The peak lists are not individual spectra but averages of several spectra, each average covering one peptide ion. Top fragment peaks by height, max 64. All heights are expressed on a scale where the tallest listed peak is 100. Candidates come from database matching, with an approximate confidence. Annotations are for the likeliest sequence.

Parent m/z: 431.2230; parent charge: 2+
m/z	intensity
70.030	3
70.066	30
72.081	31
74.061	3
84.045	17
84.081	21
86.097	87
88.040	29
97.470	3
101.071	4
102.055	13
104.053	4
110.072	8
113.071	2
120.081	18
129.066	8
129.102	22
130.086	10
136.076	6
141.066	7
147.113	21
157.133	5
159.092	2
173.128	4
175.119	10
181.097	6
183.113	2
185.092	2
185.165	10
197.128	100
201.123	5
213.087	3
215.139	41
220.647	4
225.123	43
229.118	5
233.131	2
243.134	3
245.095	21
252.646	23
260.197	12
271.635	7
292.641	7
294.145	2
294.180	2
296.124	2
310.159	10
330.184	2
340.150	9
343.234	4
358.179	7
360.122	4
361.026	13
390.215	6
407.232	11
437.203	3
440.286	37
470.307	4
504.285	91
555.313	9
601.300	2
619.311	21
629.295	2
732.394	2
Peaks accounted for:
  147.11 y1 +K
  260.20 y2 +I
  407.23 y3 +M[+15.9949]
  504.29 y4 +P
  252.65 y4(2+)
  619.31 y5 +D
  310.16 y5(2+)
  732.39 y6 +L
  243.13 b2 +EL
  129.10 y1-H2O
  130.09 y1-NH3
  343.23 y3-CH4SO
  440.29 y4-CH4SO
  220.65 y4-CH4SO(2+)
  555.31 y5-CH4SO
  601.30 y5-H2O
  225.12 b2-H2O
  340.15 b3-H2O
  437.20 b4-H2O
  102.06 a1
  215.14 a2
  185.09 internal DP-CO
  201.12 internal LD-CO
  213.09 internal DP
  229.12 internal LD
  245.10 internal PM[+15.9949]
  358.18 internal PM[+15.9949]I
  360.12 internal DPM[+15.9949]
  70.07 immonium P
  84.05 immonium E-H2O
  84.08 immonium K-NH3
  86.10 immonium L/I
  88.04 immonium D
  104.05 immonium M
Putative peptide: ELDPM[+15.9949]IK (very high)
Formula: C37H64N8O13S | Monoisotopic mass: 860.4314 Da | Explained intensity: 69% | Backbone bonds with an ion: 6 of 6 | Species: Escherichia coli

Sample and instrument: The analysed material came from Escherichia coli. How were the ions fragmented? By HCD.